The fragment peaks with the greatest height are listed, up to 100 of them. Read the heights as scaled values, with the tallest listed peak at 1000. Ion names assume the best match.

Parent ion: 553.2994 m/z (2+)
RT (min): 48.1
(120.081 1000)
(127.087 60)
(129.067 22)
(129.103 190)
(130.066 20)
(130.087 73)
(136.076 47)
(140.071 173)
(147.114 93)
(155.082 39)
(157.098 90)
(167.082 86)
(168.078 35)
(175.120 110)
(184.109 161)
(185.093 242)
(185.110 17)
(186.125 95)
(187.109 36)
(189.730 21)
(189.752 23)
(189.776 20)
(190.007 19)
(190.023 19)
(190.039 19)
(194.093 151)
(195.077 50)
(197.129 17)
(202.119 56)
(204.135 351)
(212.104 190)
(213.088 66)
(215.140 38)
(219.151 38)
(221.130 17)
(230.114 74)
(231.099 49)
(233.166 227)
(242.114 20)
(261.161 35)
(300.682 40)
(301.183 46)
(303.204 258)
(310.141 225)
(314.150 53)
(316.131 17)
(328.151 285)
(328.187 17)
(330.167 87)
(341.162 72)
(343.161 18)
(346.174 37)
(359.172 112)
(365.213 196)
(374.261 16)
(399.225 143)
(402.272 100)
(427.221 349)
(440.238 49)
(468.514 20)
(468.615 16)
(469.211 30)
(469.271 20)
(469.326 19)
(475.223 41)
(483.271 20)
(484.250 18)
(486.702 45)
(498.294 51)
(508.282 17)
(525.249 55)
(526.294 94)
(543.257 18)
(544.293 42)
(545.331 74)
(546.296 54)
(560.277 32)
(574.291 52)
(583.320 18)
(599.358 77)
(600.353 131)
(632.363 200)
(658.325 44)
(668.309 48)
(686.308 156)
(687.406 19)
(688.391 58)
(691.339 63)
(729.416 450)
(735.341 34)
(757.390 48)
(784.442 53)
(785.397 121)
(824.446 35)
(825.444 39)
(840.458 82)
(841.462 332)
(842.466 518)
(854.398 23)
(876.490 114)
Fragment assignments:
| m/z | ion |
|---|---|
| 147.114 | y(1)+ |
| 204.135 | y(2)+ |
| 303.204 | y(3)+ |
| 402.272 | y(4)+ |
| 545.331 | y(5)+ |
| 632.363 | y(6)+ |
| 729.416 | y(7)+ |
| 365.213 | y(7)++ |
| 876.490 | y(8)+ |
| 230.114 | b(2)+ |
| 129.103 | y(1)-H2O+ |
| 130.087 | y(1)-NH3+ |
| 186.125 | y(2)-H2O+ |
| 187.109 | y(2)-NH3+ |
| 212.104 | b(2)-H2O+ |
| 213.088 | b(2)-NH3+ |
| 359.172 | b(3)-H2O+ |
| 543.257 | b(5)-H2O+ |
| 202.119 | a(2)+ |
| 544.293 | parent-H2O++ |
| 310.141 | int(PSE[+14.0157]-H2O) |
| 328.151 | int(PSE[+14.0157]) |
| 330.167 | int(SE[+14.0157]V) |
| 399.225 | int(E[+14.0157]VVG) |
| 427.221 | int(PSE[+14.0157]V) |
| 475.223 | int(FPSE[+14.0157]) |
| 120.081 | immonium F |
Leading candidate: QTFPSE[+14.0157]VVGK
Confidence in the match: fairly confident, 90%
Elemental formula: C50H80N12O16
Calculated mass: 1104.5815 Da
Error: +2.5 ppm
Share of listed intensity explained: 51%
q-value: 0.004
From protein: Telomere-associated protein RIF1 (RIF1, Q5UIP0)
Protein positions: 126-135
Organism: Homo sapiens

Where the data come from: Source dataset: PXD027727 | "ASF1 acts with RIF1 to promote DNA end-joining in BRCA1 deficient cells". Sample origin: Homo sapiens. Sample details: strain: HEK293T; material: cells; genotype: SFB tag knock-in at endogenous RIF1 N-terminus; treatment: bait: SFB-RIF1; extract: chromatin fraction, tandem affinity purification. Proteins were subjected to digestion with trypsin. The fragmentation method was HCD, and the measurements were made on Q Exactive HF.